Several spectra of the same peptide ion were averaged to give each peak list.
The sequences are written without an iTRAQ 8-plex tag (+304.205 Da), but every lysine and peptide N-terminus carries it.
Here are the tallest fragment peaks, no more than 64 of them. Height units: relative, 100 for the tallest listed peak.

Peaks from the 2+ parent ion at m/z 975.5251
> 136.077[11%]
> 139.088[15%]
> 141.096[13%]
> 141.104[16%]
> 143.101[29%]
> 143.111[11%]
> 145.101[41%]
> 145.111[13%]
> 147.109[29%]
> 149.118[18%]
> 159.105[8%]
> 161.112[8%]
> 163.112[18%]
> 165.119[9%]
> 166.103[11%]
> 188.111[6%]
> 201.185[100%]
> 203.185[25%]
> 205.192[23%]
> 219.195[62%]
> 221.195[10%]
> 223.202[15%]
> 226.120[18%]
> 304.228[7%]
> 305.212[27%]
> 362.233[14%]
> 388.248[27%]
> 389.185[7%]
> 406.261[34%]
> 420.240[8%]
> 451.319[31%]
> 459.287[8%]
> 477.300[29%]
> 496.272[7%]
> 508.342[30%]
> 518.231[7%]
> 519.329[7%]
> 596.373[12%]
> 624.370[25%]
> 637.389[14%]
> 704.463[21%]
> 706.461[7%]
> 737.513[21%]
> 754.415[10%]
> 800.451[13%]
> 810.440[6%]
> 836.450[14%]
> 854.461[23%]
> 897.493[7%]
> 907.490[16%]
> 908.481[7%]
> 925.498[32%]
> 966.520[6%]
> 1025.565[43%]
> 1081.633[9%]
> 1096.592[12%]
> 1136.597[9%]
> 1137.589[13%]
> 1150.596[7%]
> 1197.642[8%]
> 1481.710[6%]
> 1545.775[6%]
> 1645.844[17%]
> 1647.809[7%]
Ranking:
* TAFETAPQYEGK (confident)
Formula: C74[13C]14H136N20[15N]2O27 | Theoretical neutral mass: 1949.0356 Da | Share of listed intensity explained: 38% | Backbone bonds with an ion: 10 of 11 | From protein: Ketol-acid reductoisomerase (NADP(+)) (ilvC, P05793) | Protein's organism: Escherichia coli | Order not fixed by the main ion series: P7-Q8
Identified fragments: 136.077 Y immonium | 305.212 whole tag | 389.185 internal PQY | 406.261 b1 | 451.319 y1 | 459.287 b2-H2O | 477.300 b2 | 508.342 y2 | 518.231 internal PQYE | 596.373 a3 | 624.370 b3 | 637.389 y3 | 800.451 y4 | 836.450 b5-H2O | 854.461 b5 | 897.493 a6 | 907.490 b6-H2O | 908.481 b6-H2O 13C | 925.498 b6 | 966.520 precursor-H2O^2 | 1025.565 y6 | 1096.592 y7 | 1150.596 b8 | 1197.642 y8 | 1481.710 b11-H2O

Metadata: Sample origin: Escherichia coli. Dissociation method: HCD.